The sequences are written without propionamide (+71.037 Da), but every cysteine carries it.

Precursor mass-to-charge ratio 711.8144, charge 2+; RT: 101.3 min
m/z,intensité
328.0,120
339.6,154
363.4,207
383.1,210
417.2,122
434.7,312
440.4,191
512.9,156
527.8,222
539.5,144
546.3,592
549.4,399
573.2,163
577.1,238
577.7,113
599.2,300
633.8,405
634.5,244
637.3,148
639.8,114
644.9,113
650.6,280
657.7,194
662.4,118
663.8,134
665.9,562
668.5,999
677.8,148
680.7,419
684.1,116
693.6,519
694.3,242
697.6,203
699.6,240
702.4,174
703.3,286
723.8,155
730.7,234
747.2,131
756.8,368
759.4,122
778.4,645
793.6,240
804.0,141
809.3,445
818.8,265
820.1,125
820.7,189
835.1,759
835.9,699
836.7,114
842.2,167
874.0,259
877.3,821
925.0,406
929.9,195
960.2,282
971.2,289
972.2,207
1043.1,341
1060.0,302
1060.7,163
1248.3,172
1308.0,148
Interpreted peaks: y4 549.4, y6 +DN 778.4, y7 +V 877.3, y10²⁺ +MEE 633.8, b4 417.2, b5 +E 546.3, b11 1248.3
Candidate: GVMEEVDNWGMR
Probability correct: 0.90
Calculated mass: 1421.6068 Da
Precursor mass error: +5.3 ppm
Intensity explained: 18%
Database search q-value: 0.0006

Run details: Sampled organism(s): Desulfovibrio falkowii. Tests whether Desulfovibrio desulfuricans strain G11 fixes CO2 through the reductive glycine pathway. Label-free proteomes of cells grown autotrophically (H2/CO2/sulphate) were compared with cells grown heterotrophically with added acetate (acetate/H2/CO2/sulphate), in biological replicates; only two heterotrophic runs are in this set. Sample details: strain: G11 (DSM 7057); material: cells; medium: heterotrophic (acetate/H2/CO2/sulphate); time: late exponential phase. The protease used was trypsin. Acquired on LTQ Orbitrap with CID. Fragment m/z values are accurate only to about 0.5.